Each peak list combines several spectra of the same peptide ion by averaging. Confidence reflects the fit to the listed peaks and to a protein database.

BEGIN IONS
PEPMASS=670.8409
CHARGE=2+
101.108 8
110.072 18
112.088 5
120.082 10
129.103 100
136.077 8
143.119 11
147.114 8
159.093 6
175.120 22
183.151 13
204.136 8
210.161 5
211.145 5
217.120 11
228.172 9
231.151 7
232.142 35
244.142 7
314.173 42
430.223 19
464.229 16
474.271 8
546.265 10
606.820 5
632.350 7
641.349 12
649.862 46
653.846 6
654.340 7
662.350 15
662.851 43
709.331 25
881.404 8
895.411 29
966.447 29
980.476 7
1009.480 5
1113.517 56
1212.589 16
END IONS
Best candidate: KVFAWYQADGR
Posterior probability: 99%
Mods: none
Calculated monoisotopic mass: 1339.6673 Da
Share of listed intensity explained: 39%
Cleavages seen: 8 of 10
Source protein: N-methyl-L-tryptophan oxidase (solA, P40874)
Protein positions: 218-228
Taxon: Escherichia coli
Labelled peaks:
101.108 → a1
112.088 → Imm-R-NH3
120.082 → Imm-F
136.077 → Imm-Y
159.093 → Imm-W
175.120 → y1
210.161 → b2-H2O
211.145 → b2-NH3
228.172 → b2
232.142 → y2
546.265 → y5
709.331 → y6
895.411 → y7
966.447 → y8
1113.517 → y9
1212.589 → y10

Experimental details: Taxonomy: Escherichia coli. Peptide fragmentation: HCD.